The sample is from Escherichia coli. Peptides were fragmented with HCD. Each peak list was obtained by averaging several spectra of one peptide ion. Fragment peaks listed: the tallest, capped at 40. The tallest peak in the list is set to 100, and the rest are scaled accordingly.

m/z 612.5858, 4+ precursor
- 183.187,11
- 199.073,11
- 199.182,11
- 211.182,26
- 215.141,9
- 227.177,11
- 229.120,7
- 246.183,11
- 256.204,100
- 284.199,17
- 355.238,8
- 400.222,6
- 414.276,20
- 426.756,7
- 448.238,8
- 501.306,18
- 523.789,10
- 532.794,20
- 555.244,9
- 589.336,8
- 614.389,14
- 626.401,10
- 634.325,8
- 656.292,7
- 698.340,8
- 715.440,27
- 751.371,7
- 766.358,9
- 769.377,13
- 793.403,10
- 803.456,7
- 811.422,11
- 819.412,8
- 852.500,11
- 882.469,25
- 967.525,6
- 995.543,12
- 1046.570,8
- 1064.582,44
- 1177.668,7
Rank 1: LIAIDMDGT(gg)LLLPDHTISPAVK (probable)
Theoretical neutral mass: 2446.3141 Da
Explained intensity: 43%
Bond coverage: 10 of 21
Species: Escherichia coli
Peak assignments:
- 183.187,11 (unknown)
- 199.073,11 (unknown)
- 199.182,11 (a2)
- 211.182,26 (unknown)
- 215.141,9 (internal-TI)
- 227.177,11 (b2)
- 229.120,7 (internal-ID)
- 246.183,11 (y2)
- 256.204,100 (unknown)
- 284.199,17 (unknown)
- 355.238,8 (unknown)
- 400.222,6 (unknown)
- 414.276,20 (y4)
- 426.756,7 (y8 2+)
- 448.238,8 (unknown)
- 501.306,18 (y5)
- 523.789,10 (y10-H2O 2+)
- 532.794,20 (y10 2+)
- 555.244,9 (unknown)
- 589.336,8 (y11 2+)
- 614.389,14 (y6)
- 626.401,10 (unknown)
- 634.325,8 (unknown)
- 656.292,7 (unknown)
- 698.340,8 (unknown)
- 715.440,27 (y7)
- 751.371,7 (unknown)
- 766.358,9 (unknown)
- 769.377,13 (unknown)
- 793.403,10 (unknown)
- 803.456,7 (unknown)
- 811.422,11 (unknown)
- 819.412,8 (unknown)
- 852.500,11 (y8)
- 882.469,25 (unknown)
- 967.525,6 (y9)
- 995.543,12 (unknown)
- 1046.570,8 (y10-H2O)
- 1064.582,44 (y10)
- 1177.668,7 (y11)